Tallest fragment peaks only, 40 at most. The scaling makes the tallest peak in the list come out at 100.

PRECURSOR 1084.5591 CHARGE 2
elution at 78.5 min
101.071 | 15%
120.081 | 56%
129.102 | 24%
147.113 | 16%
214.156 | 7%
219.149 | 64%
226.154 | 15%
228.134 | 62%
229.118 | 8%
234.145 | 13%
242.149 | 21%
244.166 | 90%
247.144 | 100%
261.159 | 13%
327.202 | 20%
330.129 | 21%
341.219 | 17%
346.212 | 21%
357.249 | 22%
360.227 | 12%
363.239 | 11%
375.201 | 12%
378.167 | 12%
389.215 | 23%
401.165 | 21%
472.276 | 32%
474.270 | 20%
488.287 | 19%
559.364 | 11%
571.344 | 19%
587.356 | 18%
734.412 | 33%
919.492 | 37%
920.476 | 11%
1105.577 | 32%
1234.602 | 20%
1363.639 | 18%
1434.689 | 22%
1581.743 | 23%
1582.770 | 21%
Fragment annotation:
mz,ion
147.113,y1
244.166,y2
357.249,y3
472.276,y4
571.344,y5
919.492,y8
1105.577,y9
1234.602,y10
1363.639,y11
1581.743,y13
247.144,b2
346.212,b3
474.270,b4
587.356,b5
734.412,b6
1434.689,b12
129.102,y1-H2O
226.154,y2-H2O
219.149,a2
559.364,a5
214.156,internal QL-CO
228.134,internal VQ
229.118,internal DL
242.149,internal QL
261.159,internal LF
327.202,internal VVQ
330.129,internal AEE
341.219,internal VQL
378.167,internal YVD
389.215,internal QLF
488.287,internal VQLF
101.071,Imm-Q
120.081,Imm-F
Putative IDs:
  FVVQLFAEEWGQYVDLPK | 99%
Calculated mass: 2167.0990 Da; Mass error: +2.1 ppm; Neutral mass: 2167.104 Da

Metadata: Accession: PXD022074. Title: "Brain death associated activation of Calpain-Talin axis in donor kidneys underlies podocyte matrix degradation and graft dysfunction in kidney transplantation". The sample derives from Homo sapiens. Conditions of this sample: run type: fraction series; material: kidney cortex biopsy, pooled; fraction: gel slice 17. The digest was prepared with trypsin. Source instrument: Q Exactive HF.